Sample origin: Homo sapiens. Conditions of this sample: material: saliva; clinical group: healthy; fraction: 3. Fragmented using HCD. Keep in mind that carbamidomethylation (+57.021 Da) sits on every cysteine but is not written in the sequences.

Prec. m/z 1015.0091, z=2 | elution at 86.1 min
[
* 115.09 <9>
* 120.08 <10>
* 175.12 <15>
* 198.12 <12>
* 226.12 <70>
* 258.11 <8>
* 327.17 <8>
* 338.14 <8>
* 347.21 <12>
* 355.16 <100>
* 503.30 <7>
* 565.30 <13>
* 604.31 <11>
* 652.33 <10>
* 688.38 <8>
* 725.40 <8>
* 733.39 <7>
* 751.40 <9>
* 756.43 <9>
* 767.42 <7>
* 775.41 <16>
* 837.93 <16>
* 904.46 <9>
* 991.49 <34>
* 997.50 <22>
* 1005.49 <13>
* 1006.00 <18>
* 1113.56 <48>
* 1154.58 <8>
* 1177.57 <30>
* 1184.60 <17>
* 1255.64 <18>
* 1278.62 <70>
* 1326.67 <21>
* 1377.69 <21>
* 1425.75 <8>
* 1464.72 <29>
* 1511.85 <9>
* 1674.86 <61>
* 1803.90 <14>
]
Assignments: 175.12 = y1 +R, 347.21 = y3 +TA, 503.30 = y5 +GV, 688.38 = y7 +GQ, 775.41 = y8 +S, 904.46 = y9 +E, 991.49 = y10 +S, 1177.57 = y11 +W, 1278.62 = y12 +T, 1377.69 = y13 +V, 1464.72 = y14 +S, 1674.86 = y16 +PL, 837.93 = y16 2+, 1803.90 = y17 +E, 226.12 = b2 +PQ, 355.16 = b3 +E, 565.30 = b5 +PL, 652.33 = b6 +S, 751.40 = b7 +V, 338.14 = b3-NH3, 733.39 = b7-H2O, 198.12 = a2, 327.17 = a3, 1006.00 = parent-H2O 2+, 258.11 = internal QE
Candidates:
* PQEPLSVTWSESGQGVTAR (prob. 99%)
Modifications: none
Formula: C87H137N25O31
Error: +6.1 ppm
Explained intensity: 74%
Backbone bonds with an ion: 13 of 18
Protein match: Immunoglobulin heavy constant alpha 1 (IGHA1, P01876)
Position in protein: 33-51
Residues the ladder does not order: P1-Q2, P4-L5, G13-Q14, G15-V16, T17-A18